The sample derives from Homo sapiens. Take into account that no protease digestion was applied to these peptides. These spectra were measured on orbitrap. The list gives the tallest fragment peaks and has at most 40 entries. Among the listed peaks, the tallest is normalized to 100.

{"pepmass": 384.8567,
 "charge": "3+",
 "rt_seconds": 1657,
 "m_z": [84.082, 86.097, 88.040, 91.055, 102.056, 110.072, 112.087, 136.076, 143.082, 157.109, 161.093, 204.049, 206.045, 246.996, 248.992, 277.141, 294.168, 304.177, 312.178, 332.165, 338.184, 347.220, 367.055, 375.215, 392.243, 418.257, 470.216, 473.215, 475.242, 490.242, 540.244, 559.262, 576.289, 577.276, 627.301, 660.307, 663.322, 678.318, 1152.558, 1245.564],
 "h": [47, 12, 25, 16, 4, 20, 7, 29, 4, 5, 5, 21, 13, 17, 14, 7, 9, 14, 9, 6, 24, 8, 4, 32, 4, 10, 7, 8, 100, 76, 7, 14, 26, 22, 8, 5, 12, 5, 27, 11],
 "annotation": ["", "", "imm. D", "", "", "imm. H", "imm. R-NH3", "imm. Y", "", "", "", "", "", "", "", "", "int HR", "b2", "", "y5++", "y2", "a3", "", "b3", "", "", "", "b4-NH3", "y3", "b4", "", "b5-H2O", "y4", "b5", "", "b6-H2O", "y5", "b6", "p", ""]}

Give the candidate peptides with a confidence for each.
  RFADSTHRY | 99%

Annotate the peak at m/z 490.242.
m/z 490.242 is due to b4, that is, the first 4 residues (RFAD), charge 1+.

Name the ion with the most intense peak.
At m/z 475.242 the ion is y3, which denotes the last 3 residues (HRY), charge 1+.

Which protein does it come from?
3'-5' RNA helicase YTHDC2 (YTHDC2, Q9H6S0), residues 648 to 656.